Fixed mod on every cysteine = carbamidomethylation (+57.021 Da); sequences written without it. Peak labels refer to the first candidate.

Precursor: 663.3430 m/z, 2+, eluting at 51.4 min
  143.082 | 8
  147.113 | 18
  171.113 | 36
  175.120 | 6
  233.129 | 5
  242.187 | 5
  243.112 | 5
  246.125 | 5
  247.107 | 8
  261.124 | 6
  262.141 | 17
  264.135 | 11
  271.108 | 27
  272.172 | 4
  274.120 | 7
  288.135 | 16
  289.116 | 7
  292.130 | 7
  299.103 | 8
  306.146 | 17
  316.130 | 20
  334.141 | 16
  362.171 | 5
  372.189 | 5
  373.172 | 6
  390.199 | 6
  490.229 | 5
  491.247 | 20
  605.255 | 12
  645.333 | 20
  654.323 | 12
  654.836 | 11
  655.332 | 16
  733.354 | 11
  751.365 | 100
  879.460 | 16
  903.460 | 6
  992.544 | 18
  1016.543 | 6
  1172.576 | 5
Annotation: {"y1 +K": 147.11, "y2 +D": 262.14, "y3 +Q": 390.20, "y4 +T": 491.25, "y6 +PY": 751.37, "y7 +K": 879.46, "y8 +L": 992.54, "b2 +(+42.01)-QY": 334.14, "y3-18": 372.19, "y3-17": 373.17, "y6-18": 733.35, "b2-18": 316.13, "a1": 143.08, "a2": 306.15, "prec-17^2": 654.84, "int. PY-28": 233.13, "int. LK": 242.19, "int. PY": 261.12, "int. PYT": 362.17, "int. PYTQ": 490.23, "int. PYTQD": 605.26, "prec-17^2 M+1": 655.33}
Candidate sequences:
- (+42.01)-QYLKPYTQDK [85%]
- anything else [15%]
Modified residues: acetylation on the N-terminus
Molecular formula: C61H92N14O19
Theoretical neutral mass: 1324.6663 Da
Error: +3.9 ppm
Explained intensity: 63%
Backbone bonds with an ion: 7 of 9
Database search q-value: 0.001
Precursor neutral mass: 1324.671 Da
Order not shown by the fragments: Q1-Y2, P5-Y6

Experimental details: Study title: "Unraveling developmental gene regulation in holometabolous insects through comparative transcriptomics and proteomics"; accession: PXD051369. Material from Bombyx mori was analysed. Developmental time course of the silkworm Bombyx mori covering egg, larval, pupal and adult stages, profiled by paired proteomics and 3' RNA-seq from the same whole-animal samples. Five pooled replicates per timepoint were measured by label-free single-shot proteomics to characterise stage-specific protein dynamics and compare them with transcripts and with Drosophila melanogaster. Sample conditions: material: whole animal; time: pupa, day 3 post-pupation; stage: pupa. Enzyme: trypsin. Fragmentation was carried out by HCD, with Orbitrap Exploris 480 as the instrument.